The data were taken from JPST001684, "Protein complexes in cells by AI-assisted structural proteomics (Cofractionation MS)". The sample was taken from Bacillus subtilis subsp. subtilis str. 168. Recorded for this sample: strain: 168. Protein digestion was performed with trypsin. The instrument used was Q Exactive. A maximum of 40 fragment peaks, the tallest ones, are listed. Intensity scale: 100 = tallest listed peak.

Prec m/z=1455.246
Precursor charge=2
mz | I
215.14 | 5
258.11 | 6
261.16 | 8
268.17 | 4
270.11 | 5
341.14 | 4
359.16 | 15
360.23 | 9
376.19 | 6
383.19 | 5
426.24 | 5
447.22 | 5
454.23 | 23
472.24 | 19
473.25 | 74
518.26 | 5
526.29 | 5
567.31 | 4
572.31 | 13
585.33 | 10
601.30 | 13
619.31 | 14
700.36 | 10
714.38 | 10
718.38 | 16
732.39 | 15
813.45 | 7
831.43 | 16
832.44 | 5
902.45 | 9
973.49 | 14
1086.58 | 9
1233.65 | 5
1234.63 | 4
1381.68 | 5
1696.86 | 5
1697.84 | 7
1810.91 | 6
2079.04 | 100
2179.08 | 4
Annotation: b2 = 215.14, int. AAD = 258.11, int. IF = 261.16, b3-H2O = 268.17, int. PGD = 270.11, int. TAAD = 359.16, int. IFV = 360.23, y3 = 376.19, int. PGDI = 383.19, int. ADIF = 447.22, b5-H2O = 454.23, b5 = 472.24, y4 = 473.25, b6-H2O = 567.31, y5 = 572.31, b6 = 585.33, b7-H2O = 714.38, b7 = 732.39, b8-H2O = 813.45, y8 = 831.43, y9 = 902.45, y10 = 973.49, y11 = 1086.58, y12 = 1233.65, y17 = 1696.86, b21 = 2079.04
Suggested sequence: LTAADIFVPGDISSAAFFLAAGAMVPNSR
Confidence: fairly high
Close rivals: n/a
PTMs: none; Formula: C132H205N33O39S; Monoisotopic mass: 2908.4793 Da; Matched intensity: 80%; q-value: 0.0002; Protein match: 3-phosphoshikimate 1-carboxyvinyltransferase (aroA, P20691); Precursor neutral mass: 2908.477 Da